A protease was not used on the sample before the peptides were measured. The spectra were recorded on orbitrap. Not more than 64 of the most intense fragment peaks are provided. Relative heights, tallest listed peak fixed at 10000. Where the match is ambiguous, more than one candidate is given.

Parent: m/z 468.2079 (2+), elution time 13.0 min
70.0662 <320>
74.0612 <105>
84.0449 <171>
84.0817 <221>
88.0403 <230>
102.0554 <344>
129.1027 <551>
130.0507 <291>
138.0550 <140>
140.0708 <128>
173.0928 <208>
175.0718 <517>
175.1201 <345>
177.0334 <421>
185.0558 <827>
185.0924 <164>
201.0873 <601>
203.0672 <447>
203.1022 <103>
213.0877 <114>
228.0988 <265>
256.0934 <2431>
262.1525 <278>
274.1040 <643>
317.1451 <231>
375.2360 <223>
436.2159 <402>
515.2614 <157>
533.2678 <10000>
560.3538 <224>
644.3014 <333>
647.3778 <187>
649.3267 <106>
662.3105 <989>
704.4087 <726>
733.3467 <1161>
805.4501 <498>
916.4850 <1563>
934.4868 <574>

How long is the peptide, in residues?
Peptide length = 9 residues.

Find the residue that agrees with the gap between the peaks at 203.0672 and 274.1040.
gap=71.0368; residue=alanine (A); residue mass=71.0371

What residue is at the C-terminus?
R (arginine).

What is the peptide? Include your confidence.
1. DSAEPSSSR: confident, 99%

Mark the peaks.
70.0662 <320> immonium P
74.0612 <105> unassigned
84.0449 <171> immonium E-H2O
84.0817 <221> unassigned
88.0403 <230> a1
102.0554 <344> immonium E
129.1027 <551> unassigned
130.0507 <291> unassigned
138.0550 <140> unassigned
140.0708 <128> unassigned
173.0928 <208> int. AE-CO
175.0718 <517> a2
175.1201 <345> y1
177.0334 <421> unassigned
185.0558 <827> b2-H2O
185.0924 <164> int. PS
201.0873 <601> int. AE
203.0672 <447> b2
203.1022 <103> unassigned
213.0877 <114> unassigned
228.0988 <265> unassigned
256.0934 <2431> b3-H2O
262.1525 <278> y2
274.1040 <643> b3
317.1451 <231> unassigned
375.2360 <223> unassigned
436.2159 <402> y4
515.2614 <157> y5-H2O
533.2678 <10000> y5
560.3538 <224> unassigned
644.3014 <333> y6-H2O
647.3778 <187> unassigned
649.3267 <106> unassigned
662.3105 <989> y6
704.4087 <726> unassigned
733.3467 <1161> y7
805.4501 <498> unassigned
916.4850 <1563> unassigned
934.4868 <574> unassigned

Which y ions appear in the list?
y1, y2, y4, y5, y6 and y7.